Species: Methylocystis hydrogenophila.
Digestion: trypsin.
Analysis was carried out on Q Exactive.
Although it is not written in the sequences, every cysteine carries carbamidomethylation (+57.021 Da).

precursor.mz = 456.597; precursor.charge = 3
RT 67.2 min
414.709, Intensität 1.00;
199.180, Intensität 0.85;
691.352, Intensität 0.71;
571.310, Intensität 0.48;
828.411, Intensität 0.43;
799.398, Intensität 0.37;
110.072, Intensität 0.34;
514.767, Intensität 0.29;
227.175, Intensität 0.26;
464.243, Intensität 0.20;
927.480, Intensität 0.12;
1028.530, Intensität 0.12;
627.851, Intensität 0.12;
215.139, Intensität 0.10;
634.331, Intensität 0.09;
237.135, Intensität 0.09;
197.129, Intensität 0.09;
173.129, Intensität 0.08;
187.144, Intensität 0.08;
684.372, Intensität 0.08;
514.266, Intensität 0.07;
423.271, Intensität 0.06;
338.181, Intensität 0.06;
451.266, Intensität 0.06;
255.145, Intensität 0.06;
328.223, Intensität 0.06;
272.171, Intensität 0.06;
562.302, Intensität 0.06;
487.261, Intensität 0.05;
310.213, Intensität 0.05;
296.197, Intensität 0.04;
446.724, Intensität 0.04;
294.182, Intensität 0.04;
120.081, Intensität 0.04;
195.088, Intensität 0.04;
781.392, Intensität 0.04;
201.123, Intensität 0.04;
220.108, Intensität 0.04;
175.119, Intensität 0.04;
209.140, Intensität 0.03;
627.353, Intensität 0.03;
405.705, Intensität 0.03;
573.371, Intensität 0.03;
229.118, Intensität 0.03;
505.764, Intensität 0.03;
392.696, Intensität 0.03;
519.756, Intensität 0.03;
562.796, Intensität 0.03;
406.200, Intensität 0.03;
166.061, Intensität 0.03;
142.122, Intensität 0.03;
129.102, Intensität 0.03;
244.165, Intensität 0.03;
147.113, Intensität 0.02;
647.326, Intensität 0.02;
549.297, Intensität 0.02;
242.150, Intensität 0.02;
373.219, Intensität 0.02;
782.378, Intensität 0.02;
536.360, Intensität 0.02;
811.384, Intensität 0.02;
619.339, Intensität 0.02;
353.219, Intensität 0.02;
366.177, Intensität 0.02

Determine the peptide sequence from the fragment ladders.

The precursor ion at m/z 456.597 carries charge 3+, so its neutral mass is 1366.769 Da.

y series | from C-terminus | start H2O + H+ (19.018):
y1 175.119: +156.101 = R
y2 272.171: +97.052 = P
y3 373.219: +101.048 = T
y4 487.261: +114.042 = N
y5 634.331: +147.070 = F
y6 691.352: +57.021 = G
y7 828.411: +137.059 = H
y8 927.480: +99.069 = V
y9 1028.530: +101.050 = T
Gap between the last y ion and the whole peptide (MH+): 339.25 = a stretch of undetermined residues

Putting the steps together: <gap 339.25>TVHGFNTPR. This is not a full sequence.

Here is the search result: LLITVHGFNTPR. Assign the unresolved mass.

339.25 = LLI (calculated 339.252)
Whole peptide: calculated 1366.772 Da, measured 1366.769.

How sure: secure, 99%
Peak assignments: y1 = 175.119, y2 = 272.171, y3 = 373.219, y4 = 487.261, y5 = 634.331, y6 = 691.352, y7 = 828.411, y7++ = 414.709, y8 = 927.480, y8++ = 464.243, y9 = 1028.530, y9++ = 514.767, y10++ = 571.310, y11++ = 627.851, b2 = 227.175, y2-NH3 = 255.145, y7-NH3 = 811.384, y7-H2O++ = 405.705, y7-NH3++ = 406.200, y9-H2O++ = 505.764, y10-H2O++ = 562.302, y10-NH3++ = 562.796, y11-NH3++ = 619.339, a2 = 199.180, int(TV-CO) = 173.129, int(IT-CO) = 187.144, int(HG) = 195.088, int(IT-H2O) = 197.129, int(TV) = 201.123, int(VH-CO) = 209.140, int(IT) = 215.139, int(VH) = 237.135, int(LIT-H2O) = 310.213, int(LIT) = 328.223, int(TVH) = 338.181, int(ITVH) = 451.266, immonium H = 110.072, immonium F = 120.081